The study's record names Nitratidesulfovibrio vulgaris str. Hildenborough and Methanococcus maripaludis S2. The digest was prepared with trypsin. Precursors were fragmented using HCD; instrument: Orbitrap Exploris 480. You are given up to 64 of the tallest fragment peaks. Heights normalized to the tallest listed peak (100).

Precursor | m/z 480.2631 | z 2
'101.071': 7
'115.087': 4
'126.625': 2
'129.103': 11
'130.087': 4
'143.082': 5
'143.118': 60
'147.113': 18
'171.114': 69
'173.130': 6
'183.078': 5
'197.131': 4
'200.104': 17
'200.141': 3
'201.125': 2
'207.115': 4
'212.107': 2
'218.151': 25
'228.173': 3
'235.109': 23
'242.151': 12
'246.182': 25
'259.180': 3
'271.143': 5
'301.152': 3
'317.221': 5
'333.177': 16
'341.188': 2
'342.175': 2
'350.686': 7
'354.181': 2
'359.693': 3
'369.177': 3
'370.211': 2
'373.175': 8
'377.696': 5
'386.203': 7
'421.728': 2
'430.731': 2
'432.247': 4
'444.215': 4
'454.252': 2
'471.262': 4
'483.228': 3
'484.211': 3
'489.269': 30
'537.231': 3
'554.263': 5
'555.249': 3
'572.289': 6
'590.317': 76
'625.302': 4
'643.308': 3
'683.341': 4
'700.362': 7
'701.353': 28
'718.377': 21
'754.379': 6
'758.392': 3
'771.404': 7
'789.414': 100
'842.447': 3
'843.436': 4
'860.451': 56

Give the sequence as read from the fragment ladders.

Precursor at m/z 480.2631 and 2+, hence neutral mass 958.512 Da.

Series: y; read from: C-terminus; start: water plus a proton (19.018):
y1 147.113: +128.095 = K
y2 218.151: +71.038 = A
y3 333.177: +115.026 = D
y4 432.247: +99.070 = V
y5 489.269: +57.022 = G
y6 590.317: +101.048 = T
y7 718.377: +128.060 = Q
y8 789.414: +71.037 = A
y9 860.451: +71.037 = A
From: last y ion; to: whole peptide (MH+); difference: 99.07 = V

b ions: N-terminus first, starting mass one proton (1.007):
b2 171.114: +170.107 = possibly A + V, or G + L/I
b3 242.151: +71.037 = A
b4 370.211: +128.060 = Q
b5 471.262: +101.051 = T

VAAQTGVDAK, calculated mass 958.508 Da, is the peptide that was matched.

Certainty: 0.99
Explained peaks:
ion	m/z
y8	789.414
y6	590.317
b2	171.114
a2	143.118
y9	860.451
y5	489.269
y7-NH3	701.353
y2	218.151
y7	718.377
y1	147.113
internal AQ	200.104
y3	333.177
b3	242.151
y1-H2O	129.103
internal TGVD	373.175
immonium Q	101.071
y7-H2O	700.362
y8-H2O++	386.203
y8-H2O	771.404
y7-H2O++	350.686
internal AA	143.082
internal AAQ	271.143
internal AA-CO	115.087
y4	432.247
b5	471.262
y1-NH3	130.087
y9-H2O	842.447
y2-H2O	200.141
y7++	359.693
internal AQT	301.152
b4	370.211
y9-H2O++	421.728
y9++	430.731
y2-NH3	201.125